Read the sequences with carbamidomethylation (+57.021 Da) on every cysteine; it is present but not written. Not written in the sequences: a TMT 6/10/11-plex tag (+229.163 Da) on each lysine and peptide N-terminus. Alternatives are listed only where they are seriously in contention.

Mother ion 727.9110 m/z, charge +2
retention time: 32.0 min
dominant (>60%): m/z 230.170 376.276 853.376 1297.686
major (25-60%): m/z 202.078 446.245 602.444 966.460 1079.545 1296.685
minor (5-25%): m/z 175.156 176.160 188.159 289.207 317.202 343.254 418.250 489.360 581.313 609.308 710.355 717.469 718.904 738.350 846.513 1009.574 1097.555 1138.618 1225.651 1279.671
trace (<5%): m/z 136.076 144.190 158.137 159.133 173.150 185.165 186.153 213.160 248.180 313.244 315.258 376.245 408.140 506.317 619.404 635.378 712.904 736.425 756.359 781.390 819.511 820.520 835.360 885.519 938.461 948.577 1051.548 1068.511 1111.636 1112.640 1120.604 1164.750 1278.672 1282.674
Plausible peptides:
1. SEYEDLLK (firm)
PTMs: only the fixed ones; Formula: C60[13C]8H109N11[15N]2O21; Theoretical neutral mass: 1453.8070 Da; Mass error: +0.3 ppm; Intensity explained: 66%; Backbone bonds with an ion: 7 of 7; From protein: Signal peptide peptidase SppA (sppA, A0A411DK62); Position in protein: 264-271; Neutral mass: 1453.807 Da
Peak annotations: 136.076 [Y immonium], 230.170 [intact tag], 289.207 [a1], 317.202 [b1], 376.276 [y1], 408.140 [internal YED], 418.250 [a2], 446.245 [b2], 489.360 [y2], 581.313 [a3], 602.444 [y3], 609.308 [b3], 710.355 [a4], 717.469 [y4], 718.904 [p-H2O++], 738.350 [b4], 835.360 [b5-H2O], 846.513 [y5], 853.376 [b5], 938.461 [a6], 966.460 [b6], 1009.574 [y6], 1051.548 [a7], 1079.545 [b7], 1120.604 [y7-H2O], 1138.618 [y7]

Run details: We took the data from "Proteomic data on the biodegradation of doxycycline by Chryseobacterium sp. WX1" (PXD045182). The sample was prepared from Chryseobacterium sp. P567. Recorded for this sample: strain: WX1; material: cells; time: 24 h; medium: doxycycline degradation medium. The proteins had been digested by trypsin. Instrument used: Orbitrap Exploris 480. Fragmentation used: HCD.